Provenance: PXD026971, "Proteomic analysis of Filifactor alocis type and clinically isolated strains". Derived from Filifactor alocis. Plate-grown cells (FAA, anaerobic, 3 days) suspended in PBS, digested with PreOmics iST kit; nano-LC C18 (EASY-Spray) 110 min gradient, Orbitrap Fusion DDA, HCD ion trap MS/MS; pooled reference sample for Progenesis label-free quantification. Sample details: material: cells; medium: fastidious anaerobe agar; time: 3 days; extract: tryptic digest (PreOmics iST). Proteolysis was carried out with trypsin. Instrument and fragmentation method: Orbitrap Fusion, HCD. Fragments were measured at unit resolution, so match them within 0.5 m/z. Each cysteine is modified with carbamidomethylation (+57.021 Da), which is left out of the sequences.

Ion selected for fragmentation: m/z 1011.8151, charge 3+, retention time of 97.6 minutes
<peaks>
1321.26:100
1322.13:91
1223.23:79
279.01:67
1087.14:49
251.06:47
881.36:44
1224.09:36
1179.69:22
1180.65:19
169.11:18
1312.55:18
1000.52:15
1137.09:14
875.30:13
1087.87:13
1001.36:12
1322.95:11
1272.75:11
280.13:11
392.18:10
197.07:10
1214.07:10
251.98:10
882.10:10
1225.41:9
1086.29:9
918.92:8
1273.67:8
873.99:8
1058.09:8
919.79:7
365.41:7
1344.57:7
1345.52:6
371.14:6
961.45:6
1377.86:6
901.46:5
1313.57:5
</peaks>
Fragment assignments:
1321.26: y24++
1223.23: y22++
279.01: b2
251.06: a2
881.36: y24+++
1179.69: y21++
1312.55: y24-H2O++ or y24-NH3++
1000.52: y17++
875.30: y24-H2O+++
1272.75: y23++
392.18: b3
1214.07: y22-H2O++
1086.29: y19++ or b11-H2O
918.92: y25+++
1058.09: y18++
961.45: y8
1377.86: y25++
901.46: b9-NH3
Assignment: MFIPVSSVGDAFGLTRDYDYTYSQATK at M+1, moderate, 80%; or none of these, very weak, 20%